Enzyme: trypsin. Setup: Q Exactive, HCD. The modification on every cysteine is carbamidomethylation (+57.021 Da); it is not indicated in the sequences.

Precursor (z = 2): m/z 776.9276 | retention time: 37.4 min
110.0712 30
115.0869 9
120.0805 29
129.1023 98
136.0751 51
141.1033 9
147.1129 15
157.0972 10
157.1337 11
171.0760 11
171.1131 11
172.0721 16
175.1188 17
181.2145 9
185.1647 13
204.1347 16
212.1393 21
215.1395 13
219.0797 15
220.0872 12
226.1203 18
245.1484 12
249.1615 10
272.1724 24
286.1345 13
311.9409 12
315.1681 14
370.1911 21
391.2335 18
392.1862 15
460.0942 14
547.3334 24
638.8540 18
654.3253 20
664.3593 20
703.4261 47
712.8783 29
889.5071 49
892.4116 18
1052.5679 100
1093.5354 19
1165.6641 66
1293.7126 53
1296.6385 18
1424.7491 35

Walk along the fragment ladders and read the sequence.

The neutral mass calculated from the precursor m/z 776.9276 and charge 2+ is 1551.841 Da.

The y ions, taken from the C-terminus, build up from water plus a proton (19.018):
y1 147.1129: +128.0951 = K
y3 391.2335: +244.1206 = maybe F + P, or L/I + M; order not shown
y4 547.3334: +156.0999 = R
y? 703.4261: +156.0927 = maybe R, or G + V; order not shown
y? 889.5071: +186.0810 = W
y? 1052.5679: +163.0608 = Y
y? 1165.6641: +113.0962 = L/I
y? 1293.7126: +128.0485 = Q
y? 1424.7491: +131.0365 = M
Gap from the last y ion to MH+: 128.10 = K

Combined: KMQLYW<gap 156.0927>R<gap 244.1206>K. These steps give only the mass of each gap. I and L are not distinguished.

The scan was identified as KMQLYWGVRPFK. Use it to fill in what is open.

GV weighs 156.090, for the gap of 156.0927.
PF weighs 244.121, for the gap of 244.1206.
The whole peptide comes to 1551.838 Da, against 1551.841 measured.

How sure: near certain, 99%
Fragment annotation: imm. F (120.0805), y1-H2O (129.1023), imm. Y (136.0751), y1 (147.1129), internal GV (157.0972), b3-H2O (370.1911), y3 (391.2335), y4 (547.3334), y6 (703.4261), y11++ (712.8783), y7 (889.5071), y8 (1052.5679), y9 (1165.6641), y10 (1293.7126), y11 (1424.7491)